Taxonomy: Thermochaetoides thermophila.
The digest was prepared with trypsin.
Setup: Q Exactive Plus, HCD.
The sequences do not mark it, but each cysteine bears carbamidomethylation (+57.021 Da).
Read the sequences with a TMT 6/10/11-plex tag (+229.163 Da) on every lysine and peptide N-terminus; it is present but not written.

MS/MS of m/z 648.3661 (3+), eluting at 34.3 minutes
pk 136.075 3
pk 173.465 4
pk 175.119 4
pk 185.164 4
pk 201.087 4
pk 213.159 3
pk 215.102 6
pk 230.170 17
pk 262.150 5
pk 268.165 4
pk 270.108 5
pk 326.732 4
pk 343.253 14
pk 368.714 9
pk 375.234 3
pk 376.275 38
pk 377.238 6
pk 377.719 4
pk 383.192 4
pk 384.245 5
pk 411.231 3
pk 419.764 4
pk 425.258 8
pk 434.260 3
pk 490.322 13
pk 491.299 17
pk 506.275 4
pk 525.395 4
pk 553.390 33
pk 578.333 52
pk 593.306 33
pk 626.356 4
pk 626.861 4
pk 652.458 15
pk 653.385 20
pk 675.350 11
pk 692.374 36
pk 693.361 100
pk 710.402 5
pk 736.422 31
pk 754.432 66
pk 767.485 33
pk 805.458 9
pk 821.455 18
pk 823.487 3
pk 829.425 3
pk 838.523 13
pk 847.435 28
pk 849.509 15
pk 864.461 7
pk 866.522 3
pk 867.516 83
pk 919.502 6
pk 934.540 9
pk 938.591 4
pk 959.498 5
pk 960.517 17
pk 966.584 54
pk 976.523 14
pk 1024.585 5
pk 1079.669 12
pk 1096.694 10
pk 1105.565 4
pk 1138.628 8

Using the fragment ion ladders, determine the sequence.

A neutral mass of 1942.076 Da follows from the precursor at m/z 648.3661 with charge 3+.

y series read C-terminus first; origin at water plus a proton (19.018):
y1 175.119: +156.101 = R
y2 262.150: +87.031 = S
y3 375.234: +113.084 = L/I
y4 506.275: +131.041 = M
y5 593.306: +87.031 = S
y6 692.374: +99.068 = V
y7 805.458: +113.084 = L/I
y8 919.502: +114.044 = N
y9 976.523: +57.021 = G
y10 1105.565: +129.042 = E
Between the last y ion and the whole peptide (MH+): 837.52 = a gap, not read here

b series, reading in from the N-terminus, initial value a proton (1.007):
b1 343.253: +342.246 = L/I with the terminal +229.16
b3 553.390: +210.137 = a mass that would fit L/I + P
b4 652.458: +99.068 = V
b5 767.485: +115.027 = D
b6 838.523: +71.038 = A
b ion 1024.585: +186.062 = a mass that would fit W, or A + D, or E + G
b ion 1138.628: +114.043 = N

Partial sequence: L[210.137 Da]VDAEGNLVSMLSR. Leu and Ile weigh the same, so both are written L.

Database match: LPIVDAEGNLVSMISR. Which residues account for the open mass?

PI weighs 210.137, for the gap of 210.137.
The whole peptide comes to 1942.076 Da, against 1942.076 measured.

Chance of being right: 0.99
Marked peaks:
- y6, 692.374
- b3, 553.390
- b5, 767.485
- y5, 593.306
- whole tag, 230.170
- b4, 652.458
- y9, 976.523
- b1, 343.253
- b6, 838.523
- y6-NH3, 675.350
- y7, 805.458
- b9, 1138.628
- y8, 919.502
- y9-NH3, 959.498
- b8, 1024.585
- y2, 262.150
- y4, 506.275
- y1, 175.119
- a3, 525.395
- y10, 1105.565
- y3, 375.234